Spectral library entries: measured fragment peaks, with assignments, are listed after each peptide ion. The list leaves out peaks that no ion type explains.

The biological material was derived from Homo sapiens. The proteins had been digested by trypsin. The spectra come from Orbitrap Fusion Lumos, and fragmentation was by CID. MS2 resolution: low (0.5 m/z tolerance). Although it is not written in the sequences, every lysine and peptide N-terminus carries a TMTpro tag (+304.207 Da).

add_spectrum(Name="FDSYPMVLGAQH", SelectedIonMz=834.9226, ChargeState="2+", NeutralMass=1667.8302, peak_list=[(267.0,11,"y2-NH3"),(355.1,6,"y3"),(412.1,29,"y4"),(452.1,9,"b1"),(525.1,37,"y5"),(567.1,44,"b2"),(624.2,10,"y6"),(654.2,13,"b3"),(755.2,6,"y7"),(799.3,20,"b4-H2O"),(817.3,100,"b4"),(818.3,5,"b4 iso1"),(826.0,84,"precursor-H2O^2+"),(852.3,38,"y8"),(1015.4,8,"y9"),(1045.4,47,"b6"),(1102.5,38,"y10"),(1116.4,4,"a7"),(1144.4,91,"b7"),(1217.4,10,"y11"),(1257.5,74,"b8"),(1258.6,5,"b8 iso1"),(1314.5,21,"b9"),(1315.4,5,"b9 iso1"),(1385.6,68,"b10"),(1513.7,97,"b11"),(1514.8,26,"b11 iso1")])
Confidence: 0.99

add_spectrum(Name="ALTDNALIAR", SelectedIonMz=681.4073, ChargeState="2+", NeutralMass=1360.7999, peak_list=[(342.1,3,"y3-NH3"),(348.1,7,"a1"),(376.1,26,"b1"),(489.2,20,"b2"),(543.3,4,"y5"),(590.2,11,"b3"),(640.2,6,"y6-NH3"),(657.3,100,"y6"),(658.3,6,"y6 iso1"),(672.5,40,"precursor-H2O^2+"),(705.3,80,"b4"),(706.3,4,"b4 iso1"),(772.3,8,"y7"),(819.4,5,"b5"),(873.4,22,"y8"),(890.3,18,"b6"),(986.4,35,"y9"),(1003.4,21,"b7"),(1116.5,18,"b8"),(1187.5,15,"b9")])
Confidence: 0.99

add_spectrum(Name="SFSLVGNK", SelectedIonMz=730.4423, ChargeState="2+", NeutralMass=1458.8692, peak_list=[(364.1,2,"a1"),(392.1,10,"b1"),(451.1,13,"y1"),(511.3,3,"a2"),(521.2,3,"b2-H2O"),(539.2,9,"b2"),(565.1,10,"y2"),(608.3,3,"b3-H2O"),(622.3,60,"y3"),(623.1,2,"y3 iso1"),(626.2,15,"b3"),(711.4,4,"a4"),(721.5,100,"precursor-H2O^2+"),(739.3,20,"b4"),(810.3,3,"a5"),(834.4,12,"y5"),(838.4,56,"b5"),(839.3,4,"b5 iso1"),(895.4,9,"b6"),(921.5,16,"y6"),(981.4,2,"a7"),(1009.4,13,"b7"),(1010.4,4,"b7 iso1"),(1068.5,20,"y7")])
Confidence: 0.99